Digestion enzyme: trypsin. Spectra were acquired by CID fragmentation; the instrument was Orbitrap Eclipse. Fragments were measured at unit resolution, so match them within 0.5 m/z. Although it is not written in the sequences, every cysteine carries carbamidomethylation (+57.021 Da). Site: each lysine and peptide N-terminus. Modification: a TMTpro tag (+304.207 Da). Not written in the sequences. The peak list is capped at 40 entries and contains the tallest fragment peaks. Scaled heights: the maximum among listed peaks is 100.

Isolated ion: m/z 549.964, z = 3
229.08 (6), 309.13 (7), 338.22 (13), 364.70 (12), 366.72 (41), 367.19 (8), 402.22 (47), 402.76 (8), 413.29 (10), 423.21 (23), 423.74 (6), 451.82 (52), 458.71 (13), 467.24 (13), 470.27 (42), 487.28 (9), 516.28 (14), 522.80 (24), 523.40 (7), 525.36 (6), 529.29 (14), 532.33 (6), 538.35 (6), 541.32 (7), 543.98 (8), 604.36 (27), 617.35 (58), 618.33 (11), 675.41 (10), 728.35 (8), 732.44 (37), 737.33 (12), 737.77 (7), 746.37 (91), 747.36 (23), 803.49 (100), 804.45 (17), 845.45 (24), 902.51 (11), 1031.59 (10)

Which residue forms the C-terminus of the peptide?
Arginine, written R.

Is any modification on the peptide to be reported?
Modifications to report: none.

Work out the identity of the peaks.
ion	m/z
y(3)	413.29
y(4)	470.27
y(5)	617.35
y(5)^2	309.13
y(6)	746.37
y(7)	845.45
y(7)^2	423.21
y(8)^2	458.71
y(9)^2	487.28
y(10)^2	522.80
b(3)	604.36
b(4)	675.41
b(4)^2	338.22
b(5)	732.44
b(5)^2	366.72
b(6)	803.49
b(6)^2	402.22
b(7)	902.51
b(7)^2	451.82
b(8)	1031.59
b(8)^2	516.28
b(12)^2	737.33
y(6)-18^2	364.70
p-18^3	543.98
y(6) 13C	747.36
b(6) 13C	804.45

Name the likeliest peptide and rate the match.
#1 ALDAGAVEFGTHR	99%